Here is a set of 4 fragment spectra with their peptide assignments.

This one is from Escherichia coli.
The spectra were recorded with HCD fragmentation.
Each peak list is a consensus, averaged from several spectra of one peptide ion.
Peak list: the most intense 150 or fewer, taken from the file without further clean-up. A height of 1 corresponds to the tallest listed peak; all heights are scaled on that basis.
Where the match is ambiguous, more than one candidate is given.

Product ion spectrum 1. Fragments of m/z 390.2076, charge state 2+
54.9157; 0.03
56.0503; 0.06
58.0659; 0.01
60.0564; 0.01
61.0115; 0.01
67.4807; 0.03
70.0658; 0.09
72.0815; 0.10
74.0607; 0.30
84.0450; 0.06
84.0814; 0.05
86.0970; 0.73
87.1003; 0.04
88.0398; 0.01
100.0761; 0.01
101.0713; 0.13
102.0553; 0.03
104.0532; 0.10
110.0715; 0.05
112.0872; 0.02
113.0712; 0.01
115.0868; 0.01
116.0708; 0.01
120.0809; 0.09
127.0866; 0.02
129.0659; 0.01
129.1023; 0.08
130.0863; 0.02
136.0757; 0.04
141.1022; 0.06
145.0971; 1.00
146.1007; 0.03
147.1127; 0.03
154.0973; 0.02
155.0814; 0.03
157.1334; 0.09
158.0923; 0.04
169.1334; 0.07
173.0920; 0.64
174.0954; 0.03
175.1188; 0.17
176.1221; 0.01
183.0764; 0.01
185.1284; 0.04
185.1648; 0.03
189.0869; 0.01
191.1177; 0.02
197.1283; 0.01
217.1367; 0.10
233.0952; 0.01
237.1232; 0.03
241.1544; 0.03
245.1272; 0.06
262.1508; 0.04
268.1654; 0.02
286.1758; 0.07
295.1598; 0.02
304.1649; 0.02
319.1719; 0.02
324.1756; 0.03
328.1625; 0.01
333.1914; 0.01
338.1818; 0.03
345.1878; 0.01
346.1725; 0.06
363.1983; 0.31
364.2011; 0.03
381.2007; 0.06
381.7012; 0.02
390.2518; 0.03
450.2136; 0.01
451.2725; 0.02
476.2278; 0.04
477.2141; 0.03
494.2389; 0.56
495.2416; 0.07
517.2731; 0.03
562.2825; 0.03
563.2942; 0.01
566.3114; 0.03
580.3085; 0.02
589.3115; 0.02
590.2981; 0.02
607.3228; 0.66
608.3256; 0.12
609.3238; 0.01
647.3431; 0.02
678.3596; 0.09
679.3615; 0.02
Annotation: y1 +R at 175.1188, y2 +S at 262.1508, y3 +T at 363.1983, y4 +M at 494.2389, y5 +L at 607.3228, y5++ at 304.1649, y6 +A at 678.3596, b2 +TA at 173.0920, b3 +L at 286.1758, y1-NH3 at 158.0923, y2-NH3 at 245.1272, y3-H2O at 345.1878, y3-NH3 at 346.1725, y4-H2O at 476.2278, y4-NH3 at 477.2141, y5-H2O at 589.3115, y5-NH3 at 590.2981, y5-H2O++ at 295.1598, b2-H2O at 155.0814, b3-H2O at 268.1654, a1 at 74.0607, a2 at 145.0971, precursor-H2O++ at 381.2007, internal AL-CO at 157.1334, internal AL at 185.1284, internal TS at 189.0869, internal MT at 233.0952, imm(L/I) at 86.0970, imm(M) at 104.0532, imm(R-NH3) at 112.0872, imm(L/I) isotope at 87.1003, a2 isotope at 146.1007, b2 isotope at 174.0954, y1 isotope at 176.1221, y3 isotope at 364.2011, precursor-H2O++ isotope at 381.7012, y4 isotope at 495.2416, y5 isotope at 608.3256, y5 2nd isotope at 609.3238, y6 isotope at 679.3615
Suggested sequence: TALMTSR (99%)
PTMs: none
Bond coverage: 6 of 6
Protein match: Pyruvate kinase II (pykA, P21599)

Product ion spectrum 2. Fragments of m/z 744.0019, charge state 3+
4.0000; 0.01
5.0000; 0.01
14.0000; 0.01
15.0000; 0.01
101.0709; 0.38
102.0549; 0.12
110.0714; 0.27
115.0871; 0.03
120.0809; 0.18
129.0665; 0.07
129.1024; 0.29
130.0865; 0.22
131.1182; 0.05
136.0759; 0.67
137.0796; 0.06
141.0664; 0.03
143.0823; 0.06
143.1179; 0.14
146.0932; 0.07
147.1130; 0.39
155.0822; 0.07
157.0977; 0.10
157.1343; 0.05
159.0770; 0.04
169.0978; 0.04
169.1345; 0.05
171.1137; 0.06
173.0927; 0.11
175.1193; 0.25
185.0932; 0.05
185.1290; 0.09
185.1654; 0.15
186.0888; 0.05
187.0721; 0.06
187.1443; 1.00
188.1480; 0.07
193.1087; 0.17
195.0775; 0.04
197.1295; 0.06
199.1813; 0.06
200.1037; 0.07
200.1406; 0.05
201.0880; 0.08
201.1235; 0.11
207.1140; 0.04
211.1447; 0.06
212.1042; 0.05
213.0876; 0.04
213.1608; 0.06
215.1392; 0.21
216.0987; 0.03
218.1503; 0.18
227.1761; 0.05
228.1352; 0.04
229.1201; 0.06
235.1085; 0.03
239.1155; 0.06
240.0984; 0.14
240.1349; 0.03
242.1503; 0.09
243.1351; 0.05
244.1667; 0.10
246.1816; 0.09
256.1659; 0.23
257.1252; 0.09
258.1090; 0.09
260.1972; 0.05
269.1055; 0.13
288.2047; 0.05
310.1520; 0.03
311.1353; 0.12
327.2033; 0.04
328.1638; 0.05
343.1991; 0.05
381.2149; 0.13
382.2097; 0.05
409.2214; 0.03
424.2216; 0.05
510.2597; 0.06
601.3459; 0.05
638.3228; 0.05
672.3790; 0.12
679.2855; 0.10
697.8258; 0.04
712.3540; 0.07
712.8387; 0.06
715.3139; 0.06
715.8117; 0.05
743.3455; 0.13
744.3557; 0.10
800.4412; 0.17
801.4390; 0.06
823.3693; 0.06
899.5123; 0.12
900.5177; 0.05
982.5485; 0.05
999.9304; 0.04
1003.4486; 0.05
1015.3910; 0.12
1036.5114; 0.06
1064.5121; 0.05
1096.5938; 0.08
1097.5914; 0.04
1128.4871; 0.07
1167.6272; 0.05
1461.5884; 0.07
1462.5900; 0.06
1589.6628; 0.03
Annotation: y1 +K at 147.1130, y2 +A at 218.1503, y3 +Y at 381.2149, y4 +E at 510.2597, y5 +Q at 638.3228, y8 +SDY at 1003.4486, y12 at 1461.5884, y13 +Q at 1589.6628, b2 +TL at 215.1392, b3 +Q at 343.1991, b10 at 1064.5121, y1-H2O at 129.1024, y1-NH3 at 130.0865, y2-H2O at 200.1406, y2-NH3 at 201.1235, y11-NH3++ at 679.2855, y17-NH3++ at 999.9304, b2-H2O at 197.1295, a2 at 187.1443, a10 at 1036.5114, internal QQA at 328.1638, imm(Q) at 101.0709, imm(E) at 102.0549, imm(Y) at 136.0759, imm(Y) isotope at 137.0796, a2 isotope at 188.1480, y12 isotope at 1462.5900
Suggested sequence: TLQQAVQSGEYSDYQEYAK and a sodium ion in place of a proton (+21.982 Da), position not fixed by the fragments (99%)
Protein match: Glutamate synthase [NADPH] large chain (gltB, P09831)

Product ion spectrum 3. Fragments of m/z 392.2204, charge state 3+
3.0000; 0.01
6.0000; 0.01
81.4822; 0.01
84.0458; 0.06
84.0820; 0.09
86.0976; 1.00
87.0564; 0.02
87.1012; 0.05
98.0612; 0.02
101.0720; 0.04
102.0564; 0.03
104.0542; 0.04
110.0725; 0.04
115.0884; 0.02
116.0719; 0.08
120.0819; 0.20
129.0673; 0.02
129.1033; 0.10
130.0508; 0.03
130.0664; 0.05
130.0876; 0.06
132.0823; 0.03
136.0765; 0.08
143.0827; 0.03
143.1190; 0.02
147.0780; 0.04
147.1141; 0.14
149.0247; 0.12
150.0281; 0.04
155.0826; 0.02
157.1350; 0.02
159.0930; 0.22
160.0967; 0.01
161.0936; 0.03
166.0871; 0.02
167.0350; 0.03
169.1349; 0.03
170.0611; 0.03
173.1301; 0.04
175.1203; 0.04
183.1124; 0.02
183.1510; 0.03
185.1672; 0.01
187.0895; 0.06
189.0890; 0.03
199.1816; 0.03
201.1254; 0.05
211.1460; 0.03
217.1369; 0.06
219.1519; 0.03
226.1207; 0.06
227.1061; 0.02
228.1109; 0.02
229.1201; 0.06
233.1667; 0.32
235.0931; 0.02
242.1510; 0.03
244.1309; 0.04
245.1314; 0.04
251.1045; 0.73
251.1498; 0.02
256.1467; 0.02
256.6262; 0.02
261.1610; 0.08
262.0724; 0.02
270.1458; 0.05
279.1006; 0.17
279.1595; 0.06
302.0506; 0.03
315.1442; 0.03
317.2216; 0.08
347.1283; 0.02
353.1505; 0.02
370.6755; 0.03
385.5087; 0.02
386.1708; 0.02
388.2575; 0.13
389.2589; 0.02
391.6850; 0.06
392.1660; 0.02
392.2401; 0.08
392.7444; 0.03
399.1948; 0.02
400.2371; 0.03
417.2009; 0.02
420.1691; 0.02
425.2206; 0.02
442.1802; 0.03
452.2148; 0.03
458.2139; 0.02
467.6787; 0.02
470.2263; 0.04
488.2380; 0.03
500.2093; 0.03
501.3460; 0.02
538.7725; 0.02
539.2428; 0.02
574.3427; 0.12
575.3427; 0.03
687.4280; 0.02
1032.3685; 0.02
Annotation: y1 +K at 147.1141, y3 +GI at 317.2216, y4 +A at 388.2575, y5 +W at 574.3427, y6 +I at 687.4280, b2 +ST at 189.0890, b4 +VE at 417.2009, b5 +A at 488.2380, y1-H2O at 129.1033, y1-NH3 at 130.0876, y5-NH3++ at 279.1595, b3-H2O at 270.1458, b4-H2O at 399.1948, b5-H2O at 470.2263, a2 at 161.0936, internal AGI at 242.1510, internal WAG at 315.1442, imm(E-H2O) at 84.0458, imm(K-NH3) at 84.0820, imm(L/I) at 86.0976, imm(E) at 102.0564, imm(W) at 159.0930, imm(L/I) isotope at 87.1012, imm(W) isotope at 160.0967, y4 isotope at 389.2589, y5 isotope at 575.3427
Suggested sequence: STVEAIWAGIK (99%)
PTMs: none
Bond coverage: 7 of 10
Protein match: Aspartate--ammonia ligase (asnA, P00963)

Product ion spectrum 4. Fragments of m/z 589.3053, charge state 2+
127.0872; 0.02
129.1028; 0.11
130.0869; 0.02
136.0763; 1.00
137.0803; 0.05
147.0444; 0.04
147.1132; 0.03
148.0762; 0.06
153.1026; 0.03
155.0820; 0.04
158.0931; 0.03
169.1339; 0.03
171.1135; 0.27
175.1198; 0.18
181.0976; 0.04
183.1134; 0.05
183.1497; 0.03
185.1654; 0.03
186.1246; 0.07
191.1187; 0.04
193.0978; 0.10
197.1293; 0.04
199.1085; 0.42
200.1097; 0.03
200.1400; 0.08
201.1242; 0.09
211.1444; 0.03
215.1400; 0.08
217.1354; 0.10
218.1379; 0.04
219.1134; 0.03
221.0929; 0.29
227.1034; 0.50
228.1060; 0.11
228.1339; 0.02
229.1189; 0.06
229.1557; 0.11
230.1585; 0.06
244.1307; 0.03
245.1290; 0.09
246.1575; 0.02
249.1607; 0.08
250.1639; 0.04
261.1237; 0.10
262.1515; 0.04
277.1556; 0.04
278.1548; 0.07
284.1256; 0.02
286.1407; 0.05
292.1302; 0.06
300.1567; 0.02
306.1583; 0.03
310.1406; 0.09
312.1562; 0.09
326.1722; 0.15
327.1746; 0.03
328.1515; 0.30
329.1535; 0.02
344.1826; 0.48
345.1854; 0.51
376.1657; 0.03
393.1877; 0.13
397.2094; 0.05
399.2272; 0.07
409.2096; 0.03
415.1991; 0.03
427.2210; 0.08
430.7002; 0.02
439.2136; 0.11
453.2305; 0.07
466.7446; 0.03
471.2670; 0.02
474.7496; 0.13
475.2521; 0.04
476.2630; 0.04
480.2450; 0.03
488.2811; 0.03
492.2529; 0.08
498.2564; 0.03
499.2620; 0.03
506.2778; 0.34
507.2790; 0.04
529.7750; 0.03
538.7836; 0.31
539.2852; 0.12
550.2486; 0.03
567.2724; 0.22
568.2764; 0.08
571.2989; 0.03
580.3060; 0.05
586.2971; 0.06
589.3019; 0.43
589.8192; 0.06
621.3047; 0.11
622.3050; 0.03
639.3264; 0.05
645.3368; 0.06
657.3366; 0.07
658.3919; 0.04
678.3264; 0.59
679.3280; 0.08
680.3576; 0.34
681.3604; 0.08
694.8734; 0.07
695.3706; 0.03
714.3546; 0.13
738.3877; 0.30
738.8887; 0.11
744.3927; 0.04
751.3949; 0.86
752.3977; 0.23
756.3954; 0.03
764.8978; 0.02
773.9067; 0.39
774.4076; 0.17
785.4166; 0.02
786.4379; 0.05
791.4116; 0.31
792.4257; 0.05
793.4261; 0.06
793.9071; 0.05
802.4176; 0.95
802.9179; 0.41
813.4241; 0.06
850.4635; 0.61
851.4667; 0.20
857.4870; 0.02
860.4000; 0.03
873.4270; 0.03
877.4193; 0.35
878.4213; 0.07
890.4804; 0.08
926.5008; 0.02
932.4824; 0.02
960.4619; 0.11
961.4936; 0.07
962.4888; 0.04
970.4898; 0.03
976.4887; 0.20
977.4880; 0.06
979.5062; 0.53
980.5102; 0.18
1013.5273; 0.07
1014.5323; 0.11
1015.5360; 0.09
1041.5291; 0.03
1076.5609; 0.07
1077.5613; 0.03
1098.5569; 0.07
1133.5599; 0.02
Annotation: y1 +R at 175.1198, y2 +M at 306.1583, y3 +F at 453.2305, y4 +N at 567.2724, y5 +L at 680.3576, y6 +A at 751.3949, y7 +V at 850.4635, y8 +E at 979.5062, y9 +P at 1076.5609, y9++ at 538.7836, b2 +TP at 199.1085, b3 +E at 328.1515, b4 +V at 427.2210, b5 +A at 498.2564, y1-NH3 at 158.0931, y4-NH3 at 550.2486, y8-H2O at 961.4936, y9-H2O++ at 529.7750, b2-H2O at 181.0976, b3-H2O at 310.1406, b4-H2O at 409.2096, b5-H2O at 480.2450, a2 at 171.1135, a3 at 300.1567, a4 at 399.2272, precursor-H2O++ at 580.3060, precursor++ at 589.3019, internal PEV at 326.1722, internal PEVA at 397.2094, b2 isotope at 200.1097, internal PEV isotope at 327.1746, b3 isotope at 329.1535, y9++ isotope at 539.2852, y4 isotope at 568.2764, y5 isotope at 681.3604, y6 isotope at 752.3977, y7 isotope at 851.4667, y8-H2O isotope at 962.4888, y8 isotope at 980.5102, y9 isotope at 1077.5613
Suggested sequence: TPEVALNFMR (99%)
PTMs: none
Bond coverage: 9 of 9